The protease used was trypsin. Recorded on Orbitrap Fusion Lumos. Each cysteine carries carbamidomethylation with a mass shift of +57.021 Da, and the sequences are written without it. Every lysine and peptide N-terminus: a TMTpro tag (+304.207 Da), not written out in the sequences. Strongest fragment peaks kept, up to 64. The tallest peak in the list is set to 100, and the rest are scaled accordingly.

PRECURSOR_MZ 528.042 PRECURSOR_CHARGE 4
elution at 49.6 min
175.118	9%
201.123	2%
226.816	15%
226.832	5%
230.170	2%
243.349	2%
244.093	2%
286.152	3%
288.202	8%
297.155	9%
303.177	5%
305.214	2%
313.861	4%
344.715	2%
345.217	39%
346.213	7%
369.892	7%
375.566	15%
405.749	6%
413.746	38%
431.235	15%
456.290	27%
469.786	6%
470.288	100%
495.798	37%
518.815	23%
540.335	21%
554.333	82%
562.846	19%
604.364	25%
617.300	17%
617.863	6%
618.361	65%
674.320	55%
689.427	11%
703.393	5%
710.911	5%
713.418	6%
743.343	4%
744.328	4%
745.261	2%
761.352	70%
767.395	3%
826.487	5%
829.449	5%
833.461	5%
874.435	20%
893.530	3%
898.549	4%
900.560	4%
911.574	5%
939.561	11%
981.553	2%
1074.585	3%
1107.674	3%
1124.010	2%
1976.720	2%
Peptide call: RLDHLPAQLSGGEQQR
Reliability: 0.99
Lower-ranked matches: none
Molecular formula: C83[13C]7H150N28[15N]2O28; Order not shown by the fragments: R1-D3, G12-E13
What each peak is:
| m/z | ion |
|---|---|
| 175.118 | y1 |
| 201.123 | internal-LS |
| 244.093 | internal-GGE |
| 286.152 | y2-NH3 |
| 297.155 | internal-PAQ |
| 303.177 | y2 |
| 305.214 | tag ion |
| 313.861 | b5 3+ |
| 345.217 | b3 2+ |
| 346.213 | b6 3+ |
| 369.892 | b7 3+ |
| 413.746 | b4 2+ |
| 431.235 | y3 |
| 470.288 | b5 2+ |
| 518.815 | b6 2+ |
| 554.333 | b7 2+ |
| 617.300 | y5 |
| 618.361 | b8 2+ |
| 674.320 | y6 |
| 689.427 | b3 |
| 743.343 | y7-H2O |
| 744.328 | y7-NH3 |
| 761.352 | y7 |
| 826.487 | b4 |
| 874.435 | y8 |
| 911.574 | a5 |
| 939.561 | b5 |